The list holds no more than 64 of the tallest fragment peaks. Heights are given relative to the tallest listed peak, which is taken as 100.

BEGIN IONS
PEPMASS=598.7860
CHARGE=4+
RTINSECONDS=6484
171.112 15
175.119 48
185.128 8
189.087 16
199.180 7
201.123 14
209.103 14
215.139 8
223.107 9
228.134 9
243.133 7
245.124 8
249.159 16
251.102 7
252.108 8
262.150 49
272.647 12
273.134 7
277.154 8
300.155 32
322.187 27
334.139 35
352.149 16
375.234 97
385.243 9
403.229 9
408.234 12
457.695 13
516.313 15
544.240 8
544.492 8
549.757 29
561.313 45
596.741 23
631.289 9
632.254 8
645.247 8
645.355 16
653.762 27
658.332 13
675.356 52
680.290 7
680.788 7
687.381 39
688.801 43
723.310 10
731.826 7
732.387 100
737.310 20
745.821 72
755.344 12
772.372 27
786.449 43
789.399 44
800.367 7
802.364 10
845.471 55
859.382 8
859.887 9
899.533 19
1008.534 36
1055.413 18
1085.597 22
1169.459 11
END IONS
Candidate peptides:
* IAHNNYRNDYDNLNNWLSR | confident, 99%
Matched intensity: 49%
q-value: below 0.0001
Protein: Periplakin (PPL, A0A671V0I1)
Position in protein: 730-748
Taxon: Sparus aurata
Measured neutral mass: 2391.115 Da
Stretches of unproven order: I1-A2, N4-D9
Ion assignments: 175.119 [y1] | 185.128 [b2] | 201.123 [int. LS] | 209.103 [int. AH] | 228.134 [int. NL] | 245.124 [y2-17] | 252.108 [int. HN] | 262.150 [y2] | 272.647 [y4-17(2+)] | 322.187 [b3] | 375.234 [y3] | 549.757 [b9(2+)] | 561.313 [y4] | 631.289 [b10(2+)] | 658.332 [y5-17] | 675.356 [y5] | 680.290 [b11-17(2+)] | 680.788 [b11-17(2+) M+1] | 688.801 [b11(2+)] | 737.310 [b12-17(2+)] | 745.821 [b12(2+)] | 772.372 [y6-17] | 789.399 [y6] | 802.364 [b13(2+)] | 859.382 [b14(2+)] | 859.887 [b14(2+) M+1]

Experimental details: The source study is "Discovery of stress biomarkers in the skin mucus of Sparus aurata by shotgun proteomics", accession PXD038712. Species sampled: Sparus aurata. Sample details: material: skin mucus; treatment: hypoxia. Digested with trypsin. Instrument | Q Exactive.